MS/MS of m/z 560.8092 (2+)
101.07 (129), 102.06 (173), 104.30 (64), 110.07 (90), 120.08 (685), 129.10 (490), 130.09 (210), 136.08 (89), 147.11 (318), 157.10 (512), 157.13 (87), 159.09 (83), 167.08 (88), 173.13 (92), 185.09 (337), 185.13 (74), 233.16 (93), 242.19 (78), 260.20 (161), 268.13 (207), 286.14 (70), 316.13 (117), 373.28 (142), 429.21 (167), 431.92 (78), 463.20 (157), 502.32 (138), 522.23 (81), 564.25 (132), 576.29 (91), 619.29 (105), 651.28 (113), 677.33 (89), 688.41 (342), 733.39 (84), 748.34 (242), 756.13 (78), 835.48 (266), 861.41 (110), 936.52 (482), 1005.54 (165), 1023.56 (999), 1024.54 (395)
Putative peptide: PSTFWELIK (99%)
Modifications: none | Elemental formula: C55H81N11O14 | Precursor mass error: +6.6 ppm | Intensity explained: 80% | Cleavages seen: 8 of 8 | Source protein: N(4)-bis(aminopropyl)spermidine synthase (bpsA, A0A1M6B2Q3) | Neutral mass: 1119.604 Da
Peaks accounted for:
147.11  y1
260.20  y2
373.28  y3
502.32  y4
688.41  y5
835.48  y6
936.52  y7
1023.56  y8
185.09  b2
286.14  b3
619.29  b5
748.34  b6
861.41  b7
129.10  y1-H2O
130.09  y1-NH3
242.19  y2-H2O
1005.54  y8-H2O
167.08  b2-H2O
268.13  b3-H2O
157.10  a2
316.13  WE internal
429.21  WEL internal
463.20  FWE internal
564.25  TFWE internal
102.06  immonium E
120.08  immonium F
159.09  immonium W

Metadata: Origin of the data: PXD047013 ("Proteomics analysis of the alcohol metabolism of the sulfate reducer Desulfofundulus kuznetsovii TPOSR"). The sample was prepared from Desulfofundulus sp. TPOSR. Experimental condition: strain: TPOSR (DSM 110707); genome: GCF_011393055.1; material: cells; treatment: lactate (20 mM) as electron donor; time: mid-exponential phase. The sample was digested using trypsin. Which instrument and fragmentation? Orbitrap Exploris 480 and HCD.